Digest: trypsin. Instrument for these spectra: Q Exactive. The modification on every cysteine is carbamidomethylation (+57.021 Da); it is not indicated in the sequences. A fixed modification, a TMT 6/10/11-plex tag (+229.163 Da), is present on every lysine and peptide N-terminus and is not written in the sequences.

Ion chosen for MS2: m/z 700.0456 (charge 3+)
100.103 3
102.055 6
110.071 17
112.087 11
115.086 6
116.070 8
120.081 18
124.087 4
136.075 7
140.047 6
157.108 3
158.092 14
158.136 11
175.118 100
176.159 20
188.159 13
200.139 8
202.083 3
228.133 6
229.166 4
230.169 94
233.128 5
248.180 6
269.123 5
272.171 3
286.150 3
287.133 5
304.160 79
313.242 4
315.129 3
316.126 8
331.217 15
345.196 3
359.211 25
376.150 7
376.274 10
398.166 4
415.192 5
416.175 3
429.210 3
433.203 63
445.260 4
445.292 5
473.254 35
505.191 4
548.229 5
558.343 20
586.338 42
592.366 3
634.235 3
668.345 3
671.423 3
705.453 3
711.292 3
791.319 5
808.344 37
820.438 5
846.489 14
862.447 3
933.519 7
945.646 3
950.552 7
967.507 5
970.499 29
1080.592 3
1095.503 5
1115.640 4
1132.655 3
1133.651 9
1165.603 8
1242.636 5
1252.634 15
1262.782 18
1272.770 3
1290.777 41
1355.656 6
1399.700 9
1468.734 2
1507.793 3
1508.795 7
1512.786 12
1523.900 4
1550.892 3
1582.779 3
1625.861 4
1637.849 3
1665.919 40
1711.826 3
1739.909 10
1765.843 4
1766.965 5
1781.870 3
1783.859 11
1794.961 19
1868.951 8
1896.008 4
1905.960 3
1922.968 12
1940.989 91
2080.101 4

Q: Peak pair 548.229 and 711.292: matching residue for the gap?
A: The two peaks differ by 163.063; this matches tyrosine (Y), residue mass 163.063.

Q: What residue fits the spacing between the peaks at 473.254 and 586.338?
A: Gap: 113.084 | Match: leucine or isoleucine (L/I) | Residue mass: 113.084

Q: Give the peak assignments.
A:
ion	m/z
y1	175.12
y2	304.16
y3	433.20
y4	548.23
y5	711.29
y6	808.34
y7	1165.60
y8	1252.63
y9	1399.70
y10	1512.79
y11	1625.86
y12	1739.91
b1	359.21
b2	473.25
b3	586.34
b5	846.49
b6	933.52
b7	1290.78
b9	1550.89
b10	1665.92
b11	1794.96
y1-H2O	157.11
y1-NH3	158.09
y2-H2O	286.15
y2-NH3	287.13
y3-H2O	415.19
y3-NH3	416.18
y6-NH3	791.32
b7-H2O	1272.77
a1	331.22
a2	445.26
a3	558.34
a7	1262.78
a11	1766.97
NI-CO internal	200.14
NI internal	228.13
PYD internal	376.15
SK internal	445.29
PYDE internal	505.19
FSK internal	592.37
PYDEE internal	634.24
imm. E	102.06
imm. R-NH3	112.09
imm. F	120.08
imm. Y	136.08
tag ion	230.17

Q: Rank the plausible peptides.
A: ENILFSKPYDEER (very high)

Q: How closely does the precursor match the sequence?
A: Calc. m/z 700.0455, error +0.1 ppm.

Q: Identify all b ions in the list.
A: b1, b2, b3, b5, b6, b7, b9, b10 and b11.

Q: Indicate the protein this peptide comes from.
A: Multidrug resistance-associated protein 4-like (NEMVEDRAFT_v1g115547, A7SEN5), residues 512 to 524.